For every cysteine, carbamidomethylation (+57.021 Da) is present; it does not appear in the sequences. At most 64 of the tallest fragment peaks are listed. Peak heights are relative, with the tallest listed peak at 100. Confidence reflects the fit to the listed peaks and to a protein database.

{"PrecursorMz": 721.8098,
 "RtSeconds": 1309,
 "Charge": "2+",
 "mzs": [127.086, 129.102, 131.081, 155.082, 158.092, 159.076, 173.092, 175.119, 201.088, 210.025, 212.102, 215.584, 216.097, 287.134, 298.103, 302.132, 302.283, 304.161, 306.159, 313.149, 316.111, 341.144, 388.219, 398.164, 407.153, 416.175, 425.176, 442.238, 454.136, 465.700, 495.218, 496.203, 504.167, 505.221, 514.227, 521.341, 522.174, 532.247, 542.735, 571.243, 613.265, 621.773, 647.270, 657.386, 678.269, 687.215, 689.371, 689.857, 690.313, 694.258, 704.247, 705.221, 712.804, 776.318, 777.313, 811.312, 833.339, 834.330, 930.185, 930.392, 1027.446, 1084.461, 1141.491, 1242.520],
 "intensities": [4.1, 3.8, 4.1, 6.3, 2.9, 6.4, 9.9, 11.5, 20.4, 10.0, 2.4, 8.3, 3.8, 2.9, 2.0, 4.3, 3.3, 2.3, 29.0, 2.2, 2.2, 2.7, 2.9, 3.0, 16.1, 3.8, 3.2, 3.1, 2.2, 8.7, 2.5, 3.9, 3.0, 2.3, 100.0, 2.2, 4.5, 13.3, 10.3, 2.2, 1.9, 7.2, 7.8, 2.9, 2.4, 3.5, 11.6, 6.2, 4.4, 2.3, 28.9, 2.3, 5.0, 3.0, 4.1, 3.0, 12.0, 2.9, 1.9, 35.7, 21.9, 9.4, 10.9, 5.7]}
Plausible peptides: {"AETGGPPGEDGGNER": 0.99}
Modifications: none
Chemical formula: C56H87N19O26
Theoretical neutral mass: 1441.6070 Da
Mass error: -1.3 ppm
Intensity explained: 67%
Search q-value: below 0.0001
Taxon: Ectocarpus siliculosus
Matched peaks: 127.086 -> int GP-CO, 131.081 -> int TG-CO, 155.082 -> int GP, 158.092 -> y1-NH3, 159.076 -> int TG, 173.092 -> a2, 175.119 -> y1, 201.088 -> b2, 212.102 -> int GGP, 216.097 -> int TGG, 287.134 -> y2-NH3, 302.132 -> b3, 304.161 -> y2, 313.149 -> int TGGP, 341.144 -> b4-H2O, 398.164 -> b5-H2O, 416.175 -> b5, 465.700 -> y9(2+), 495.218 -> b6-H2O, 496.203 -> int PPGED, 505.221 -> y10-H2O(2+), 514.227 -> y10(2+), 532.247 -> y5, 542.735 -> y11(2+), 571.243 -> y12(2+), 613.265 -> y13-NH3(2+), 621.773 -> y13(2+), 647.270 -> y6, 712.804 -> parent-H2O(2+), 776.318 -> y7, 833.339 -> y8, 930.392 -> y9, 1027.446 -> y10, 1084.461 -> y11, 1141.491 -> y12, 1242.520 -> y13

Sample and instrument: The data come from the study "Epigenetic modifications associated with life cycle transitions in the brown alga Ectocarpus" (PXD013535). Species: Ectocarpus siliculosus. Experimental condition: strain: Ec32; material: histones from isolated nuclei; extract: acid-extracted histones, SDS-PAGE gel band, protease digest. Proteolytic enzyme: trypsin. Acquired on Q Exactive HF-X with HCD.